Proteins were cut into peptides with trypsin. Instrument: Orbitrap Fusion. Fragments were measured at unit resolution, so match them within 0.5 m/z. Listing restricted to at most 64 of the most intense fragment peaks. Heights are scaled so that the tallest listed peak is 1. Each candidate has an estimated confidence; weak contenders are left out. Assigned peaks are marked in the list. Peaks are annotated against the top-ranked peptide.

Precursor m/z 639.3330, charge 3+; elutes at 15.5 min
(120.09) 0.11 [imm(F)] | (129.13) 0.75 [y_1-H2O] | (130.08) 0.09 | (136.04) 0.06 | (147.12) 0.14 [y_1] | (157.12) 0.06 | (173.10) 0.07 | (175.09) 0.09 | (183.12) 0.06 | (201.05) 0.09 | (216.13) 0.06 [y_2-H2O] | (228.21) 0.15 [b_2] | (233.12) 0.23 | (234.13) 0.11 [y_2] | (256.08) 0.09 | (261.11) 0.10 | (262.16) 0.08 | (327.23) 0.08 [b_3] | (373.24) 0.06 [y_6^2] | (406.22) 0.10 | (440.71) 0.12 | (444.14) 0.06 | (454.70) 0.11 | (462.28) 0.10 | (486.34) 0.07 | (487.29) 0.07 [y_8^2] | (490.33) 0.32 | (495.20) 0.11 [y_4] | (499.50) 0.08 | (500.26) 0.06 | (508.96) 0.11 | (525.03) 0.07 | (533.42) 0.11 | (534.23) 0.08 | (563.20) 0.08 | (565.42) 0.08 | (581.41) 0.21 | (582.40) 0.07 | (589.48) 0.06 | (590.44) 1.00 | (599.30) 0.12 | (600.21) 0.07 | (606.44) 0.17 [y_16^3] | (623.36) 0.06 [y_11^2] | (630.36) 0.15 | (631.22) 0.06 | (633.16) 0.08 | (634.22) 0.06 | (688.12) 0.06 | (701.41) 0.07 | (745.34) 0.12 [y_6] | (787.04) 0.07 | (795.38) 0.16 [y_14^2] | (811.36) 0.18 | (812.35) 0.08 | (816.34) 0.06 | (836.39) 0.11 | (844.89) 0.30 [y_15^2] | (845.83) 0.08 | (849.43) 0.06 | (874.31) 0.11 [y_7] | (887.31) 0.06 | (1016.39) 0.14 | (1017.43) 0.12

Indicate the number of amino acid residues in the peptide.
Peptide length = 17 residues.

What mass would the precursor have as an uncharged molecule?
M = (m/z − 1.00728) × 3 = 1914.977 Da.

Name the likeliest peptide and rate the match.
VKVTNENTGVEHIFNSK
Confidence in the match: very high

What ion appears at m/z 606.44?
Peak m/z 606.44 -> y_16^3: the last 16 residues (KVTNENTGVEHIFNSK), charge 3+.

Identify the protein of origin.
GEO12024p1 (Dmel\CG15019, Q9VZC8, Drosophila melanogaster), residues 86 to 102.